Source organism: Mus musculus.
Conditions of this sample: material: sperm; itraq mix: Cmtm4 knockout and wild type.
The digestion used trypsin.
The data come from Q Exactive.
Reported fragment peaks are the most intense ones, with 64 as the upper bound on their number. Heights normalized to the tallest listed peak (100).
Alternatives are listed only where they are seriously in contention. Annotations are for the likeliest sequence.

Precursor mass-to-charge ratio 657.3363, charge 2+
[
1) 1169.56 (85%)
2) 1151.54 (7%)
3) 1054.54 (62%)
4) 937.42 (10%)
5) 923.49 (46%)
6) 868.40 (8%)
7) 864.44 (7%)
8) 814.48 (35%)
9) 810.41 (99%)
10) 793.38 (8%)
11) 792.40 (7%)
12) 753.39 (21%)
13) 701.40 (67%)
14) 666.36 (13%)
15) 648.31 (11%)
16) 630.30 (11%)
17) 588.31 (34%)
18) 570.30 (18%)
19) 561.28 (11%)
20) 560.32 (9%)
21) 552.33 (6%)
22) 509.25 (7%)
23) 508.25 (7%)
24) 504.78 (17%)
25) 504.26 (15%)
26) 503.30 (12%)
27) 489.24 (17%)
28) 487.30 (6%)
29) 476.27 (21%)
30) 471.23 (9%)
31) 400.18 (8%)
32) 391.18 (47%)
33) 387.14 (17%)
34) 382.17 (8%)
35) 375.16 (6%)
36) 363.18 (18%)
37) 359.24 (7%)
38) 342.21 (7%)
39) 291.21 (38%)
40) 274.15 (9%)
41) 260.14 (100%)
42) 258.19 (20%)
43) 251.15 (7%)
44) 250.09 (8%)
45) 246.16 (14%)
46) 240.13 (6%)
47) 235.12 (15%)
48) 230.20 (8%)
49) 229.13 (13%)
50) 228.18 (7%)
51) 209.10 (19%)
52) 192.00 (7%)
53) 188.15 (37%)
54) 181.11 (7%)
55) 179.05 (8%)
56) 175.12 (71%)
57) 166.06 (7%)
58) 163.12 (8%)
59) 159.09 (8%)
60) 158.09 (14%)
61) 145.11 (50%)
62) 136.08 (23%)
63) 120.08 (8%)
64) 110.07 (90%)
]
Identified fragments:
136.08	immonium Y
145.11	whole tag
158.09	y1-NH3
175.12	y1
229.13	y2-NH3
246.16	y2
260.14	b1
342.21	y3-NH3
359.24	y3
363.18	a2
391.18	b2
476.27	a3
503.30	y5
504.26	b3
561.28	b4
630.30	b5-H2O
648.31	b5
666.36	y6
753.39	y7
792.40	y8-H2O
810.41	y8
868.40	b7
923.49	y9
937.42	b8-H2O
1054.54	y10
Candidate: (+144.10)-DMLGSYGSLAR
Estimated confidence: 99%
Modifications: an iTRAQ 4-plex tag on the N-terminus
Calculated monoisotopic mass: 1312.6567 Da
Error: +1.0 ppm
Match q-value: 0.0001
Protein match: Proteasome subunit beta type-4 (Psmb4, P99026)
Taxon: Mus musculus
Peptide ends: one end was not made by the enzyme